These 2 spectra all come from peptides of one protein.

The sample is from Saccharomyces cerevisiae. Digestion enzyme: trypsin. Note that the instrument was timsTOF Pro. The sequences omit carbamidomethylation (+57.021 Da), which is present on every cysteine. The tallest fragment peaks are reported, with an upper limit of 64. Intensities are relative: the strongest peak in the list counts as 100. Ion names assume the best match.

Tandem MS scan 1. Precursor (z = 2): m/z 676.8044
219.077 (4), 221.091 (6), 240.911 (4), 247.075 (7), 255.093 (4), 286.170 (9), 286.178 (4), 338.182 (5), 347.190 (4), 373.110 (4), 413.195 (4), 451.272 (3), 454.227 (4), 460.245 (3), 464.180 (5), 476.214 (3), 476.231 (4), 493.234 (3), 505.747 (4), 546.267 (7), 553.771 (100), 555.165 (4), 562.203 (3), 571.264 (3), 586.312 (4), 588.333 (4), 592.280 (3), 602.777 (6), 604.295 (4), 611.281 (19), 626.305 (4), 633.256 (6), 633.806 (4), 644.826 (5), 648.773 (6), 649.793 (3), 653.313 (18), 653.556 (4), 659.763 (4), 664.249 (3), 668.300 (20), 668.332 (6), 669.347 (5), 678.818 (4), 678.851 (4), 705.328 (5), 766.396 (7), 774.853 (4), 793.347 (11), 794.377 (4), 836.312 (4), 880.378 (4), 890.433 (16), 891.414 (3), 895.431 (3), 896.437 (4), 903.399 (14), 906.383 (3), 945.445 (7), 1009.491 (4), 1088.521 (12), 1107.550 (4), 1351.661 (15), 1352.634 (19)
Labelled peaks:
553.771  y_9^2
668.300  parent-NH3^2
611.281  y_10^2
653.313  y_5
1088.521  y_9-H2O
247.075  b_2
766.396  y_6
602.777  y_10-NH3^2
1009.491  y_8
219.077  a_2
454.227  internal PNEI
895.431  y_7
ID: MDPNEIDYVEK
Reliability: very high, 99%

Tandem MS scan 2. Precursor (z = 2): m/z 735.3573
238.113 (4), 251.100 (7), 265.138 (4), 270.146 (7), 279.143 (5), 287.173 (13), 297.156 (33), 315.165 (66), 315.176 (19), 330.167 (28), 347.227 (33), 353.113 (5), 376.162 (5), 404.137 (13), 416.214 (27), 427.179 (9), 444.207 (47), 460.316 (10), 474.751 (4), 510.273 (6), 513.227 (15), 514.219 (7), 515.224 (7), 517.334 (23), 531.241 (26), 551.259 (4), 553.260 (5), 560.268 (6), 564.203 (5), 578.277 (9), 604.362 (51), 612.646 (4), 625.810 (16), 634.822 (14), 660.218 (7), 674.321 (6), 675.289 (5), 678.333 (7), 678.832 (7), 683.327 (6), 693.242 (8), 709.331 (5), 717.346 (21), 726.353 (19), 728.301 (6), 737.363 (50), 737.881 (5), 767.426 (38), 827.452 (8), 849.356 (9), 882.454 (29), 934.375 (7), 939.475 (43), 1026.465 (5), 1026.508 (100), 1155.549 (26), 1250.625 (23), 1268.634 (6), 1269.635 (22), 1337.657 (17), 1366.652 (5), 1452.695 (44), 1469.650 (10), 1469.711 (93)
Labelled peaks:
1026.508  y_10
1469.711  parent
315.165  b_3
604.362  y_6
444.207  b_4
939.475  y_9
767.426  y_7
297.156  b_3-H2O
347.227  y_3
882.454  y_8
330.167  internal SLE
416.214  a_4
1155.549  y_11
531.241  b_5
1250.625  y_12-H2O
517.334  y_5
726.353  parent-H2O^2
1337.657  y_13-H2O
625.810  y_12-H2O^2
513.227  b_5-H2O
634.822  y_12^2
287.173  a_3
460.316  y_4
578.277  y_11^2
427.179  b_4-NH3
678.832  y_13^2 M+1
251.100  internal YS
678.333  y_13^2
1268.634  y_12
ID: NSLESGDYSGISIK
Reliability: very high, 99%

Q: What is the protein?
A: Transcription initiation factor TFIID subunit 7 (TAF7, Q05021).

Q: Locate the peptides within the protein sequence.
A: NSLESGDYSGISIK (131-144), MDPNEIDYVEK (281-291).

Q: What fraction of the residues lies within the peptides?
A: 25 of 590 residues (4%).